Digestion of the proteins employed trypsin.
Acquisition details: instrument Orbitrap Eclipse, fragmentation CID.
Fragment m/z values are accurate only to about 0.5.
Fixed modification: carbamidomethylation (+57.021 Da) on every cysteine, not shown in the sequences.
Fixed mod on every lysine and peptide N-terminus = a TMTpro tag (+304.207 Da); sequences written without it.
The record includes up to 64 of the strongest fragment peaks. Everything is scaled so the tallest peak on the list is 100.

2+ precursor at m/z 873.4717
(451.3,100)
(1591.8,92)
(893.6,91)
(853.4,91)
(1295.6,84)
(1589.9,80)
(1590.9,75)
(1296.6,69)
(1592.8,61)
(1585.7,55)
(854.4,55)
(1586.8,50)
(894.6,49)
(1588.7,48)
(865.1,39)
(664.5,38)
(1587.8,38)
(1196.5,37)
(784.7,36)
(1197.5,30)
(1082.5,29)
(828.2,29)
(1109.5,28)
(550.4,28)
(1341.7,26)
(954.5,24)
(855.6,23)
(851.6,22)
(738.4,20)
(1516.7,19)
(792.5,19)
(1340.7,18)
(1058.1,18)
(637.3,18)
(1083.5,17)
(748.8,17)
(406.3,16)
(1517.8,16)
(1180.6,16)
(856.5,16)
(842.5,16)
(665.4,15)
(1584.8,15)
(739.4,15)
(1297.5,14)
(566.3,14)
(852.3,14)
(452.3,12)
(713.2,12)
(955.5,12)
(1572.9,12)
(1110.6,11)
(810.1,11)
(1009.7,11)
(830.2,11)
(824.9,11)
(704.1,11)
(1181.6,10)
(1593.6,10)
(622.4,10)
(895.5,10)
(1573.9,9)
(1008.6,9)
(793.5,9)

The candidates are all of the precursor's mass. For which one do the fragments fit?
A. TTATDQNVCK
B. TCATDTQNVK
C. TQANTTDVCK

Best fit: B
Matched b and y ions: 5 for A, 18 for B and 5 for C.

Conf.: 0.99
Interpreted peaks:
406.3 → b1
451.3 → y1
452.3 → y1 isotope
550.4 → y2
566.3 → b2
637.3 → b3
664.5 → y3
665.4 → y3 isotope
738.4 → b4
792.5 → y4
793.5 → y4 isotope
853.4 → b5
854.4 → b5 isotope
893.6 → y5
894.6 → y5 isotope
954.5 → b6
955.5 → b6 isotope
1008.6 → y6
1082.5 → b7
1083.5 → b7 isotope
1109.5 → y7
1110.6 → y7 isotope
1180.6 → y8
1181.6 → y8 isotope
1196.5 → b8
1197.5 → b8 isotope
1295.6 → b9
1296.6 → b9 isotope
1340.7 → y9